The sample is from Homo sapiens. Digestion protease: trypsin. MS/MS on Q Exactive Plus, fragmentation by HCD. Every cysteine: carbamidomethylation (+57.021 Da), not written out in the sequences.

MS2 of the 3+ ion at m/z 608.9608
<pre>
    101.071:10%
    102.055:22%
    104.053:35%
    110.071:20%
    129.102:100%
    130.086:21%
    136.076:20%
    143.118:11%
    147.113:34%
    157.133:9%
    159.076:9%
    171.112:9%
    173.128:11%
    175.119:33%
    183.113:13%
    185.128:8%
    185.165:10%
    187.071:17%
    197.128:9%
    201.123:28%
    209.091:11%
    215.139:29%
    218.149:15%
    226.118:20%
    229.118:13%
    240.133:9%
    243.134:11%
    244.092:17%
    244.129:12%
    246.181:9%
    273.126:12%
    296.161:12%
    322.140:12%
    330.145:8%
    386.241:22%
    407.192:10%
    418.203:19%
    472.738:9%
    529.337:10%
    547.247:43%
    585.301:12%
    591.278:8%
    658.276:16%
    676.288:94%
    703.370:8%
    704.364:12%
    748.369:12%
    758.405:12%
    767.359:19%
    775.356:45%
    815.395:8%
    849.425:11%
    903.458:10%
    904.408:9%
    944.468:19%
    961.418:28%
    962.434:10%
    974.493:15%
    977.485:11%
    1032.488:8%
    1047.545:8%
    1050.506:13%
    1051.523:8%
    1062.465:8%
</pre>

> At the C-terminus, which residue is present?
Arginine (R).

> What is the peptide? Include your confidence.
1) DKYKDLTGEVEENER | 99%

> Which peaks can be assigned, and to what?
imm E 102.055
imm Y 136.076
y1+ 175.119
b2-H2O+ 226.118
b2+ 244.129
b3+ 407.192
y3+ 418.203
y4+ 547.247
y5-H2O+ 658.276
y5+ 676.288
y6+ 775.356
b8-H2O+ 903.458
y7+ 904.408
y8+ 961.418
b9-H2O+ 1032.488
b9+ 1050.506
y9+ 1062.465

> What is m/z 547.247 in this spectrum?
That peak, m/z 547.247, is y4+: the last 4 residues (ENER), charge 1+.